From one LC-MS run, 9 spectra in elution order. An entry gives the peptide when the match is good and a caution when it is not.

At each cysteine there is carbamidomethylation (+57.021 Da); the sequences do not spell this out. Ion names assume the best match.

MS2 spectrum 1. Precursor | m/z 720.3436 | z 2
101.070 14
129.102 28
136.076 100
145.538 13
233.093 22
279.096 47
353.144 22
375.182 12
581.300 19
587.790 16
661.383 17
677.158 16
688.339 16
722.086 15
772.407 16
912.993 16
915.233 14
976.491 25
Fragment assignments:
ion	m/z
imm Q	101.070
y1-H2O	129.102
imm Y	136.076
b2	279.096
y10++	581.300
y6	661.383
y7-H2O	772.407
y8	976.491
Leading candidate: YDGQWEVEGTKK (0.90)

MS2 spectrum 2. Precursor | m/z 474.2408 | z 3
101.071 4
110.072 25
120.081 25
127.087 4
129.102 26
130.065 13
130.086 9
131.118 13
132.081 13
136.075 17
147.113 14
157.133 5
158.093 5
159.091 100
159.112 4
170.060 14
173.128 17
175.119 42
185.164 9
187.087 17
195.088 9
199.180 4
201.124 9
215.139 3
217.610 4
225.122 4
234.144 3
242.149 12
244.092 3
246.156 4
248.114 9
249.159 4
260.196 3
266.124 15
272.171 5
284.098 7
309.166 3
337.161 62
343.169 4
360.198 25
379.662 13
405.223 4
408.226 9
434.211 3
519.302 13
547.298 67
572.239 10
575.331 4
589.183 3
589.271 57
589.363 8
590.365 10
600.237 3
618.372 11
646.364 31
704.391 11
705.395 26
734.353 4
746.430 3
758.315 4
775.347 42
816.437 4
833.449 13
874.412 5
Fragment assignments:
ion	m/z
imm H	110.072
y1-NH3	158.093
imm W	159.091
y1	175.119
b2	195.088
b5++	217.610
y2	246.156
b3-H2O	248.114
b3	266.124
a4	309.166
b4	337.161
y3-NH3	343.169
y3	360.198
y6-NH3++	379.662
b5	434.211
a6	519.302
b6	547.298
y5-NH3	572.239
y5	589.271
a7	618.372
b7	646.364
y6-NH3	758.315
y6	775.347
y7	874.412
Leading candidate: HGAAPLVWNDNAR (0.99)

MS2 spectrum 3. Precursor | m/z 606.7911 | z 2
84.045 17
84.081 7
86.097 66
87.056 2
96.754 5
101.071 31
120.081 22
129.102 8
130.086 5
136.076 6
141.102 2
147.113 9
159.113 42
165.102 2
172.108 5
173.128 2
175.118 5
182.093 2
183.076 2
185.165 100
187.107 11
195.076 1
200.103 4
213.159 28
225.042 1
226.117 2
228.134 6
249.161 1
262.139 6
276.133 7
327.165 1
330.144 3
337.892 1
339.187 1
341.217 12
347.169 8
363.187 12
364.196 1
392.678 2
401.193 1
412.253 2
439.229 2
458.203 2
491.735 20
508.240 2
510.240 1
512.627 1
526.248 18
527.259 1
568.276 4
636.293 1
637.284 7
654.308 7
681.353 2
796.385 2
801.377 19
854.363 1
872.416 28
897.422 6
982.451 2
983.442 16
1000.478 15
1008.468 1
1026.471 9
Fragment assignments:
ion	m/z
imm E-H2O	84.045
imm L/I	86.097
imm Y	136.076
a2	159.113
y1	175.118
b2	187.107
y3	439.229
y4	568.276
y5	681.353
y6	796.385
y7	897.422
y8-H2O	1008.468
y8	1026.471
Leading candidate: SVETDLETYR (0.99)
Further peaks fit a co-eluting peptide: LVQAFQYTDK, 2+, precursor 606.82. Ions: y1 147.113, b2 213.159, y2 262.139, b3 341.217, y3 363.187, b4 412.253, y4 526.248, y5 654.308, y6 801.377, y7 872.416, y8 1000.478

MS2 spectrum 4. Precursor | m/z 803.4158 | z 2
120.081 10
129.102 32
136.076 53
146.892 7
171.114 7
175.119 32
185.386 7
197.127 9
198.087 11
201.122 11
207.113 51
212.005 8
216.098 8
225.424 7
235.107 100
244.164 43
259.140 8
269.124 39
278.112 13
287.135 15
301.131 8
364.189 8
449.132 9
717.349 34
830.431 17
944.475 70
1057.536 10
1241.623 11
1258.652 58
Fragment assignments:
ion	m/z
imm Y	136.076
int(AV)	171.114
y1	175.119
int(IS)	201.122
a2	207.113
b2	235.107
int(YIS)	364.189
y6	717.349
y7	830.431
y8	944.475
y11-NH3	1241.623
Leading candidate: AYISNLNLENEAVR (0.90)

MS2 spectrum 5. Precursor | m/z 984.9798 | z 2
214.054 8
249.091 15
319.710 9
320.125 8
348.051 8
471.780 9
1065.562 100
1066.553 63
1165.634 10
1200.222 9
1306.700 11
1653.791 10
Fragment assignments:
ion	m/z
b2	249.091
b3	320.125
y11	1065.562
y14	1306.700
Leading candidate: TM[Oxidation]AEDVAAVPFSSGTTGLAK (0.60)

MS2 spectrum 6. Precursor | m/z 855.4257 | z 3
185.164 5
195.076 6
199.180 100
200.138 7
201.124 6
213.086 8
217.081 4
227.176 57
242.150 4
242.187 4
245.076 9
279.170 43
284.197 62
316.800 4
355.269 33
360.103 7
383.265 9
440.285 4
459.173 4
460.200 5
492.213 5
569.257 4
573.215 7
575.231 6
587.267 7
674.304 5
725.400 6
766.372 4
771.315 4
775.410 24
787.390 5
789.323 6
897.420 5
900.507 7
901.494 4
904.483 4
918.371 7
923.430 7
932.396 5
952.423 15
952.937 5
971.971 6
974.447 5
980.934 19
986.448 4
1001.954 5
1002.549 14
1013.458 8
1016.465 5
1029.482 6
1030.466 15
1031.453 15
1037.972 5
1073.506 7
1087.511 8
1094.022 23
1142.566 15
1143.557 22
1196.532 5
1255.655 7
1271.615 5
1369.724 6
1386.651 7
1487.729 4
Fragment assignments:
ion	m/z
a2	199.180
int(DT)	217.081
b2	227.176
int(DE)	245.076
y2	279.170
b3	284.197
a4	355.269
int(DED)	360.103
b4	383.265
b5	440.285
int(DEDV)	459.173
int(EDSK)	460.200
b20++	1094.022
b11	1142.566
b21++	1143.557
y10	1196.532
b12	1255.655
Leading candidate: ILGVGDEDTKNILEDSKDEDVIF (0.90)

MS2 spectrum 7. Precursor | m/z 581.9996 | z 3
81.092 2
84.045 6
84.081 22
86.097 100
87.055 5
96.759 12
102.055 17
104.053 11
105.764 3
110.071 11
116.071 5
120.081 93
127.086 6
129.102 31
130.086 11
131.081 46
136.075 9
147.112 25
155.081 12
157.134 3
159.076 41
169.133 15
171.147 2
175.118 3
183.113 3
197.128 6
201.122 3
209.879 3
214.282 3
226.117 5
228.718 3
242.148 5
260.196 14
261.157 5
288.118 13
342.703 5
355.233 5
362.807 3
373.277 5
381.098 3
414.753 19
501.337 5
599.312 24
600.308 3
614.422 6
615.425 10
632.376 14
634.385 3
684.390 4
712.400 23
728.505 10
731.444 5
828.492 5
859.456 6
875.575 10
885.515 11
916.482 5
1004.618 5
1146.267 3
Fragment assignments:
ion	m/z
imm E-H2O	84.045
imm K-NH3	84.081
imm L/I	86.097
imm E	102.055
imm M	104.053
imm F	120.081
int(GP-CO)	127.086
y1-H2O	129.102
y1-NH3	130.086
y1	147.112
int(GP)	155.081
a2	157.134
int(PV-CO)	169.133
int(PV)	197.128
int(QI)	242.148
y2	260.196
int(IF)	261.157
int(QIL)	355.233
y3	373.277
y7++	414.753
y4	501.337
b5	599.312
y5	632.376
b6	712.400
y6	731.444
y7	828.492
b7	859.456
y8	885.515
b8	916.482
Leading candidate: IAREEIFGPVMQILK (0.99)

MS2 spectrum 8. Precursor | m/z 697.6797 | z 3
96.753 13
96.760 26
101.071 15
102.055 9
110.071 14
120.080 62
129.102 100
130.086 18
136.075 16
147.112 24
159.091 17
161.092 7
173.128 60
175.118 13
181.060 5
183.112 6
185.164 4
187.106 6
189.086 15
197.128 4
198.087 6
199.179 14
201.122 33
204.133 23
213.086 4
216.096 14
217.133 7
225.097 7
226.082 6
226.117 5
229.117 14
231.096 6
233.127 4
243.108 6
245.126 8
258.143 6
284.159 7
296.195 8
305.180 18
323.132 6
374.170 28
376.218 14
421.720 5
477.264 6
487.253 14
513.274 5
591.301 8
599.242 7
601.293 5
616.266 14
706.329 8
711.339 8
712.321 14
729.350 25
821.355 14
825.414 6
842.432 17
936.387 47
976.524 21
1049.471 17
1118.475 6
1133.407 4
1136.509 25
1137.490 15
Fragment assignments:
ion	m/z
a1	101.071
imm E	102.055
imm F	120.080
y1-H2O	129.102
y1-NH3	130.086
y1	147.112
int(IS-CO)	173.128
int(IS-H2O)	183.112
y2-NH3	187.106
int(NT-H2O)	198.087
int(IS)	201.122
y2	204.133
int(NT)	216.096
int(PF-CO)	217.133
b2-H2O	225.097
b2-NH3	226.082
int(LD)	229.117
b2	243.108
int(PF)	245.126
y3	305.180
b3-NH3	323.132
int(PFE)	374.170
y4	376.218
y5	477.264
int(PFEL)	487.253
y6	591.301
b5-NH3	599.242
b5	616.266
y7	706.329
b6-H2O	711.339
b6-NH3	712.321
b6	729.350
y8	821.355
b7-NH3	825.414
b7	842.432
y9	936.387
y10	1049.471
y11-H2O	1118.475
y11	1136.509
Leading candidate: QNPFELLISLDDDNTATGK (0.99)

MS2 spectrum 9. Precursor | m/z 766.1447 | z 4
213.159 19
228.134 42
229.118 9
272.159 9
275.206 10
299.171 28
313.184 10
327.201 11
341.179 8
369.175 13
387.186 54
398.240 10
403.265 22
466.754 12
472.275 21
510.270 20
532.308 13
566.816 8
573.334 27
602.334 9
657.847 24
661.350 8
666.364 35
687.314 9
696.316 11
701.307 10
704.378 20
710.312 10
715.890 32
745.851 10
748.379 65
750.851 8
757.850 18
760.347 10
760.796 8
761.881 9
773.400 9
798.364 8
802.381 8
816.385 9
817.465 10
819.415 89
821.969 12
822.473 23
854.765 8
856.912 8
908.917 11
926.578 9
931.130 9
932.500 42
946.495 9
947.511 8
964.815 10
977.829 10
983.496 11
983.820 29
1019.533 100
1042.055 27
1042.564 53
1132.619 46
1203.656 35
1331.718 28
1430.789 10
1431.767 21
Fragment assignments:
ion	m/z
int(LV)	213.159
int(VQ)	228.134
int(DI)	229.118
b3	272.159
y2	275.206
int(VQA)	299.171
int(QAL)	313.184
int(VVQ)	327.201
b4-H2O	369.175
b4	387.186
int(VVQA)	398.240
y3	403.265
y8++	466.754
y9++	510.270
y4	532.308
y10++	566.816
y11++	602.334
y12-NH3++	657.847
y5	661.350
y12++	666.364
b12-H2O++	701.307
b12++	710.312
y13++	715.890
y6	748.379
b13-H2O++	757.850
precursor-NH3++++	761.881
y20+++	773.400
y7-NH3	802.381
b14++	816.385
y7	819.415
y15++	821.969
y15++ isotope	822.473
y22+++	854.765
b15-H2O++	856.912
y8	932.500
y26+++	983.496
y9	1019.533
y10	1132.619
y11	1203.656
y12	1331.718
y13	1430.789
Leading candidate: IGTDIEDNKCSWLVVQALSIASEEQKK (0.99)

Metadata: The sample was obtained from Trichoplax sp. H2. Sample conditions: material: whole animals. Protein digestion was performed with trypsin. Instrument: Q Exactive; fragmentation: HCD.